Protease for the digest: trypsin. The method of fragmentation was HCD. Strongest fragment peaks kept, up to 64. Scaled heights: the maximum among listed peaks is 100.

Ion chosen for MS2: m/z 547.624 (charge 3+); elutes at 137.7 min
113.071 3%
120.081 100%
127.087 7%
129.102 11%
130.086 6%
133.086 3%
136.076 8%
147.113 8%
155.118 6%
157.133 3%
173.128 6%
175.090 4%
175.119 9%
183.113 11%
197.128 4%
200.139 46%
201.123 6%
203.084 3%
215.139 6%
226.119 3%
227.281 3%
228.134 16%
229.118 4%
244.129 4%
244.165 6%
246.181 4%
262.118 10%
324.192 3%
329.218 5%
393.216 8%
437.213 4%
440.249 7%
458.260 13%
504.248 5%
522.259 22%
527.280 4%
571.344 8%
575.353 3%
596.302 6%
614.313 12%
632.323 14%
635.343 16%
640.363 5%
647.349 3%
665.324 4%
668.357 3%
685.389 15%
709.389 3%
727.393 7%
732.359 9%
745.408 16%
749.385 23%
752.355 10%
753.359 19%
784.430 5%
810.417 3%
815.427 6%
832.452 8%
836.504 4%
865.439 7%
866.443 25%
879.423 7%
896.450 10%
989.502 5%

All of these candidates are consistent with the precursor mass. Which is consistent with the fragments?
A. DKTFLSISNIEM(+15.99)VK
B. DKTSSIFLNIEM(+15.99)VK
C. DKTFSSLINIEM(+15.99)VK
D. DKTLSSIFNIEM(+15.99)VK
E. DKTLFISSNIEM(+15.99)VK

Choice D (DKTLSSIFNIEM(+15.99)VK). Matched ions (b and y): 7 for A, 8 for B, 7 for C, 11 for D and 8 for E.

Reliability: 99%
Identified fragments:
120.081 immonium F
200.139 int. NI-CO
749.385 y6
522.259 y4
635.343 y5
745.408 b7
228.134 int. NI
685.389 y6-CH4SO
632.323 b6
458.260 b4
614.313 b6-H2O
183.113 int. LS-H2O
129.102 y1-H2O
896.450 y7
262.118 int. FN
732.359 y6-NH3
393.216 y3
147.113 y1
571.344 y5-CH4SO
832.452 y7-CH4SO
440.249 b4-H2O
727.393 b7-H2O
879.423 y7-NH3
215.139 int. TL
173.128 int. LS-CO
201.123 int. LS
130.086 y1-NH3
504.248 y4-H2O
329.218 y3-CH4SO
246.181 y2
197.128 int. TL-H2O
244.129 b2
527.280 b5-H2O
226.119 b2-H2O